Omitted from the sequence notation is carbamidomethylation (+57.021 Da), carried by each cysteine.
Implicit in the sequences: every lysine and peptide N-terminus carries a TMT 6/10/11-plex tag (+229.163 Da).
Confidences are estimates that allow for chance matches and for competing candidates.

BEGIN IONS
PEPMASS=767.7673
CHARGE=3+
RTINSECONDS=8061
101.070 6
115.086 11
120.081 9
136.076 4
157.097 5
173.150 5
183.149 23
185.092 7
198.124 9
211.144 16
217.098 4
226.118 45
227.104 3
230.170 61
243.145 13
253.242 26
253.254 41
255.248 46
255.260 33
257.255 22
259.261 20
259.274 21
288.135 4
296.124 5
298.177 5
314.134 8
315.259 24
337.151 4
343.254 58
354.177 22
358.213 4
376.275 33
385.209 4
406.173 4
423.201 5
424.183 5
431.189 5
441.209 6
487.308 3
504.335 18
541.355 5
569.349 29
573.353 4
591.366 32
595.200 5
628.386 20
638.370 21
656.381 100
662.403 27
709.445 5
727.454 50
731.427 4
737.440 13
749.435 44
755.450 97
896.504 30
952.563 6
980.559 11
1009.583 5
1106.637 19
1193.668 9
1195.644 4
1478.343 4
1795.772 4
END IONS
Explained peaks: {"101.070": "imm. Q", "120.081": "imm. F", "157.097": "internal-SP-CO", "183.149": "internal-PL-CO", "185.092": "internal-SP", "198.124": "internal-PQ-CO", "211.144": "internal-PL", "226.118": "internal-PQ", "227.104": "internal-PE", "230.170": "cleaved tag", "296.124": "internal-PES-H2O", "298.177": "internal-SPL", "314.134": "internal-PES", "315.259": "a1", "343.254": "b1", "354.177": "internal-PQQ", "358.213": "internal-PLF", "376.275": "y1", "441.209": "internal-PQQS", "487.308": "y2-NH3", "504.335": "y2", "541.355": "a3", "569.349": "b3", "573.353": "y3-H2O", "591.366": "y3", "628.386": "a4", "638.370": "b4-H2O", "656.381": "b4", "662.403": "y4", "727.454": "a5", "731.427": "y5-H2O", "737.440": "b5-H2O", "749.435": "y5", "755.450": "b5", "896.504": "y6", "952.563": "a7", "980.559": "b7", "1009.583": "y7", "1106.637": "y8", "1193.668": "y9", "1195.644": "b9"}
Rank 1: LPESVPQQSPLFSASQK
Conf.: 0.99
PTMs: only the fixed ones; Mass error: +0.8 ppm; Cleavages seen: 14 of 16; Protein's organism: Mytilus galloprovincialis; Neutral mass: 2300.280 Da

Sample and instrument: Source species: Mytilus galloprovincialis. Sample details: material: oocytes; multiplexed conditions: seawater control, DMSO 1.5 M, ethylene glycol 1.5 M, each cryoprotectant with flash freezing or monitored slow freezing; fraction: 5. The proteins underwent trypsin digestion. Acquisition was done on LTQ Orbitrap Elite.